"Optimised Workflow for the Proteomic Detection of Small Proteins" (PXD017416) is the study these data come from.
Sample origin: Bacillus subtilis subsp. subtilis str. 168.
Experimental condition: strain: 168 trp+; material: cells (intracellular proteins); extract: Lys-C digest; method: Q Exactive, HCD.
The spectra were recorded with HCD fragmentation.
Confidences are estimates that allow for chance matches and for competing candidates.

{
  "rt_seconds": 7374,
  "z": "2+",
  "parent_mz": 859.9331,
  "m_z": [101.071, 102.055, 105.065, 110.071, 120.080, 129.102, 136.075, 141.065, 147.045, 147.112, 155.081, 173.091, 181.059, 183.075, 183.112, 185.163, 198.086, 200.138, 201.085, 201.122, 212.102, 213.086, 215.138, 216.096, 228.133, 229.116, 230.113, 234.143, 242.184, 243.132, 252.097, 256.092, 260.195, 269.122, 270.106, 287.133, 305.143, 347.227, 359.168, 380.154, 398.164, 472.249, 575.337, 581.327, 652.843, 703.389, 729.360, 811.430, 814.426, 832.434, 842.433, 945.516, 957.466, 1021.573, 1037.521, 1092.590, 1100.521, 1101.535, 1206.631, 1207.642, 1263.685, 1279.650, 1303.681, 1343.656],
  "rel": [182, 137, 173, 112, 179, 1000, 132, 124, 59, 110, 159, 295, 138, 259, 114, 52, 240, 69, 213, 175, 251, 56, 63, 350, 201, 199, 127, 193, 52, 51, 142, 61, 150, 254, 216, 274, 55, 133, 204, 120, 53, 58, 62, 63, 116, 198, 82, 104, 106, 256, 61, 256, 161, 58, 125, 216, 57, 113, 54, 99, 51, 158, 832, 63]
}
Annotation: {"imm(Q)": 101.071, "a1": 102.055, "imm(F)": 120.080, "y1-H2O": 129.102, "y1": 147.112, "a2": 173.091, "b2-H2O": 183.075, "b2": 201.085, "y2": 234.143, "int ASQ-H2O": 269.122, "b3-H2O": 270.106, "int ASQ": 287.133, "y3": 347.227, "int PNF": 359.168, "b4-H2O": 398.164, "int PNFL": 472.249, "y5": 575.337, "y6": 703.389, "y7-H2O": 814.426, "y7": 832.434, "y8": 945.516, "y9": 1092.590, "y10": 1206.631, "y11": 1303.681}
Peptide: EASQPNFLEQLDLSK
Match confidence: 0.99
Alternatives: -
Modifications: none
Chemical formula: C75H119N19O27
Error: -0.4 ppm
Matched intensity: 55%
Backbone bonds with an ion: 11 of 14
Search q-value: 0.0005
Source protein: Thiazole synthase (thiG, O31618)
Species: Bacillus subtilis
Precursor neutral mass: 1717.852 Da
Peptide ends: one end was not made by the enzyme
Order not shown by the fragments: E1-A2, S3-Q4, L11-D12